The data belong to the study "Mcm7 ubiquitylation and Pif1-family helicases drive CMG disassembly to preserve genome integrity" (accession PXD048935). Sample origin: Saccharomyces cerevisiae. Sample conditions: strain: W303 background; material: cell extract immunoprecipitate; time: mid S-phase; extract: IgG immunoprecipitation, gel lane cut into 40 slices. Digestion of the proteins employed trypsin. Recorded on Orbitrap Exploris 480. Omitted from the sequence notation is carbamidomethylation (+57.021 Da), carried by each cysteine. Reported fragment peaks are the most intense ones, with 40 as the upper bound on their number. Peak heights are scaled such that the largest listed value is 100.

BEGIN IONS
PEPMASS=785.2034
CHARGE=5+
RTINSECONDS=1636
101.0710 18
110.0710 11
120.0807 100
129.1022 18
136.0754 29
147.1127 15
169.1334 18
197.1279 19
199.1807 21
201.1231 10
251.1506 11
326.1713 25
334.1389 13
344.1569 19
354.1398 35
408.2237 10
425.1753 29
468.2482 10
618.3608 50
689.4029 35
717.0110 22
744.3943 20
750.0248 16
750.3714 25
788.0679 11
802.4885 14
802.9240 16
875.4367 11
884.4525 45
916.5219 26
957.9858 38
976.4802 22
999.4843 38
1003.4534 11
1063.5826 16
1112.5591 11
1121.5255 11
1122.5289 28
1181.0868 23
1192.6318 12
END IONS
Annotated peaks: 101.0710: imm Q, 110.0710: imm H, 120.0807: imm F, 129.1022: y1-H2O, 136.0754: imm Y, 147.1127: y1, 201.1231: y2-NH3, 251.1506: b2, 326.1713: PVE internal, 468.2482: y4, 717.0110: b18 3+, 744.3943: y6, 750.0248: b19 3+, 875.4367: y7, 976.4802: y8, 1181.0868: b20 2+
Candidate peptides:
- HLTNLYLEDKPEHISQDDVLPVEFLTMYISYAK (high)
Mods: none
Cleavages seen: 9 of 32
From protein: DNA replication licensing factor MCM4 (MCM4, P30665)
Residues: 723-755
Protein's organism: Saccharomyces cerevisiae
Neutral mass: 3920.981 Da
Stretches of unproven order: H1-L2, T3-D18, P21-L25, Y28-I29, S30-A32